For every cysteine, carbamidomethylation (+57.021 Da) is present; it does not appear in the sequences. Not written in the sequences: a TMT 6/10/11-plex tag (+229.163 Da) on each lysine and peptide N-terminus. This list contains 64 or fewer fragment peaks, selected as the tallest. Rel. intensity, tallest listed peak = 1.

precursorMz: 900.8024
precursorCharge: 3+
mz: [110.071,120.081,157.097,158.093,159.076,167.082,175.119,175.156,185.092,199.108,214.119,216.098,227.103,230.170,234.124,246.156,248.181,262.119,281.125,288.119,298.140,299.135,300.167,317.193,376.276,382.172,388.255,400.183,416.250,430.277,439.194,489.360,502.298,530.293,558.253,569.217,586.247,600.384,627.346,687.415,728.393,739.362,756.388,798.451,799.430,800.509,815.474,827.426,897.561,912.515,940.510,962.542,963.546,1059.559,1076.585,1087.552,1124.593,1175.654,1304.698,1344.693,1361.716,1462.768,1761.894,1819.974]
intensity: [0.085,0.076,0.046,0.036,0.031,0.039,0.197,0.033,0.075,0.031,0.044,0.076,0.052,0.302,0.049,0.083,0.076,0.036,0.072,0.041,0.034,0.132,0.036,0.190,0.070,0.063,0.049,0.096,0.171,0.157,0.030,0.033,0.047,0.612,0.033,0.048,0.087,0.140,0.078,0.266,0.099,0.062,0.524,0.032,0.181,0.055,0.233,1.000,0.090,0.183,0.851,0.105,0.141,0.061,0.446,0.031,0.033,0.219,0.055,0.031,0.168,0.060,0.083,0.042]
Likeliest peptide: WNPEALPSNTGEVNFQSGIIAAR
Assignment confidence: 99%
Other candidates: n/a
Elemental formula: C117[13C]4H187N32[15N]O37; Precursor mass error: -0.6 ppm; Cleavages seen: 20 of 22; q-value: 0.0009; Protein: Glycogen debranching enzyme (AGL, P35573); Position in protein: 680-702; Organism: Homo sapiens
Peaks accounted for:
imm(F)	120.081
internal PS-CO	157.097
y1-NH3	158.093
internal TG	159.076
internal PS-H2O	167.082
y1	175.119
internal PS	185.092
internal PE-CO	199.108
internal VN	214.119
internal NT	216.098
internal PE	227.103
cleaved tag	230.170
internal NF-CO	234.124
y2	246.156
internal NF	262.119
internal PSN-H2O	281.125
internal TGE	288.119
internal PEA	298.140
internal PSN	299.135
y3-NH3	300.167
y3	317.193
a1	388.255
internal PSNT	400.183
b1	416.250
y4	430.277
a2	502.298
b2	530.293
internal PSNTGE	586.247
y6	600.384
b3	627.346
y7	687.415
a4	728.393
b4-NH3	739.362
b4	756.388
y8-NH3	798.451
a5	799.430
y8	815.474
b5	827.426
a6	912.515
b6	940.510
y9	962.542
y10-NH3	1059.559
y10	1076.585
b8	1124.593
y11	1175.654
y12	1304.698
y13-NH3	1344.693
y13	1361.716
y14	1462.768

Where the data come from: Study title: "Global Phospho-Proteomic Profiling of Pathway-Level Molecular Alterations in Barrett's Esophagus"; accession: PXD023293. In terms of species, the sample is from Homo sapiens. Proteolytic enzyme: trypsin. Recorded on Q Exactive HF-X. Multiply charged fragments may be listed at their singly charged m/z, since the data were charge-deconvoluted.